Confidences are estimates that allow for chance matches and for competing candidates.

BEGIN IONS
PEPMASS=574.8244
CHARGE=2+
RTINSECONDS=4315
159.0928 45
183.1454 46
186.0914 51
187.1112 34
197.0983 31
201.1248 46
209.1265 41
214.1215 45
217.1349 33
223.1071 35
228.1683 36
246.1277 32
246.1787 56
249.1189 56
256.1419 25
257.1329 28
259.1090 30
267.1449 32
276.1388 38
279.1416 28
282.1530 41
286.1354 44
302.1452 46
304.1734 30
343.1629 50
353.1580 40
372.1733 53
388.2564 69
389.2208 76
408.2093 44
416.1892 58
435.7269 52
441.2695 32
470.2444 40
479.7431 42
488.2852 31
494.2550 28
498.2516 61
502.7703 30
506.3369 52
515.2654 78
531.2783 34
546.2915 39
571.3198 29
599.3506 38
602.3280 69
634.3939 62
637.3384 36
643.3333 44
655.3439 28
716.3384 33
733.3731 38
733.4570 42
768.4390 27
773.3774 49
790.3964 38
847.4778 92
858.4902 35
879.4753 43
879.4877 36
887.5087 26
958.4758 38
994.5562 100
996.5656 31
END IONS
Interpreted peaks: y2-H2O at 228.1683; y2 at 246.1787; b3 at 302.1452; b4 at 416.1892; y4 at 506.3369; b5 at 515.2654; y5 at 634.3939; y6 at 733.4570; b7 at 790.3964; y8 at 994.5562
Candidate: GPFNVQFLVK
Match confidence: firm
Alternative assignments: nothing close
Chemical formula: C56H85N13O13
Share of listed intensity explained: 20%
Bonds covered: 7 of 9

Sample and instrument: Biological source: Rattus norvegicus. Recorded for this sample: strain: Sprague-Dawley; material: liver tissue. The peptides come from proteins digested with trypsin. Instrument used: impact II.